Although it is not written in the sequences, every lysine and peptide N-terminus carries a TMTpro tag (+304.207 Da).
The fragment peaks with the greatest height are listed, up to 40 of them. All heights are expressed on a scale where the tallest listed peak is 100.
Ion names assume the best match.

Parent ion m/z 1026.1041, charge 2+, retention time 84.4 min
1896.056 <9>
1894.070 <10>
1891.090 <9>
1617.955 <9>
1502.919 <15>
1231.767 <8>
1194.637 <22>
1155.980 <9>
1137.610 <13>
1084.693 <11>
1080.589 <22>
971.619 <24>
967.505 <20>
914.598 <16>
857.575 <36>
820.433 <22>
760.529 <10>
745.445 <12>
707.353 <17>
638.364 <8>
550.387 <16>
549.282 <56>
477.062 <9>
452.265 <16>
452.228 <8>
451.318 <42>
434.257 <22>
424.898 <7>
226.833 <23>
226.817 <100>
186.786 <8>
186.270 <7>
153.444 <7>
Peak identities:
434.26,b1
451.32,y1
549.28,b2
550.39,y2
707.35,b4
760.53,y4
820.43,b5
857.58,y5
914.60,y6
967.51,b6
971.62,y7
1080.59,b7
1084.69,y8
1137.61,b8
1194.64,b9
1231.77,y9
1502.92,y12
1617.96,y13
Candidate sequences:
* EN(+0.98)GTIFLGGPPLVK (99%)
Chemical formula: C83[13C]14H157N17[15N]4O26 | Calculated mass: 2050.1960 Da | Matched intensity: 61% | Cleavages seen: 11 of 13 | Protein: 3-methylcrotonoyl-CoA carboxylase beta subunit (mccB, Q6MHG5) | Residues: 207-220 | Organism: Bdellovibrio bacteriovorus | Measured neutral mass: 2050.194 Da

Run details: The proteins underwent trypsin digestion. The instrument was Orbitrap Fusion Lumos.